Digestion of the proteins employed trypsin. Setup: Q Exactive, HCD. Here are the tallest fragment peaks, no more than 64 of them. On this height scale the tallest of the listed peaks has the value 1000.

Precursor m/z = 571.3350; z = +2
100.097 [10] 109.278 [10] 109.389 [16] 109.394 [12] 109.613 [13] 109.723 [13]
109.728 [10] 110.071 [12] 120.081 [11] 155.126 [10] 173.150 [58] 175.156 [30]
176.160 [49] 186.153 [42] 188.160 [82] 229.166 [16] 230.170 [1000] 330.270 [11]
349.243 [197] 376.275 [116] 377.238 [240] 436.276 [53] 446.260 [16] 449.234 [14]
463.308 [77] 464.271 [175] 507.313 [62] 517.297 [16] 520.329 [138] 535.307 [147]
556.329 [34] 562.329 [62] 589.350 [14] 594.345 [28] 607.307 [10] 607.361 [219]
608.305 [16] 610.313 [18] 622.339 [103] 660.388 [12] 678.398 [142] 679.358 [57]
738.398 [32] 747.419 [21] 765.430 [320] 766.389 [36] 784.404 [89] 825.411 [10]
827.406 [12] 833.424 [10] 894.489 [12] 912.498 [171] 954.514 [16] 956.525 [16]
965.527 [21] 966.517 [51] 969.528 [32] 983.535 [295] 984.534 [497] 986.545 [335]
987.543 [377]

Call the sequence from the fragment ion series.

The precursor sits at m/z 571.3350 with charge 2+, so the neutral mass is 1140.655 Da.

y series | from C-terminus | start H2O + H+ (19.018):
y1 376.275: +357.257 = K(+229.16)
y2 463.308: +87.033 = S
y3 520.329: +57.021 = G
y4 607.361: +87.032 = S
y5 678.398: +71.037 = A
y6 765.430: +87.032 = S
Between the last y ion and the whole peptide (MH+): 376.23 = F with the terminal +229.16

b ladder as read from the N-terminus, with a proton (1.007) as the base:
b1 377.238: +376.231 = F with the terminal +229.16
b2 464.271: +87.033 = S
b3 535.307: +71.036 = A
b4 622.339: +87.032 = S
b5 679.358: +57.019 = G
b6 766.389: +87.031 = S
MH+ less water exceeds the last b ion by 357.26, corresponding to K(+229.16)

The peptide in the match is [TMT6plex]-FSASGSK[TMT6plex], at 1140.654 Da by calculation.

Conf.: 99%
Peak identities:
376.28  y1
463.31  y2
520.33  y3
607.36  y4
678.40  y5
765.43  y6
377.24  b1
464.27  b2
535.31  b3
622.34  b4
679.36  b5
766.39  b6
589.35  y4-H2O
660.39  y5-H2O
747.42  y6-H2O
446.26  b2-H2O
517.30  b3-H2O
349.24  a1
436.28  a2
507.31  a3
594.35  a4
738.40  a6
562.33  precursor-H2O^2
120.08  imm F
230.17  whole tag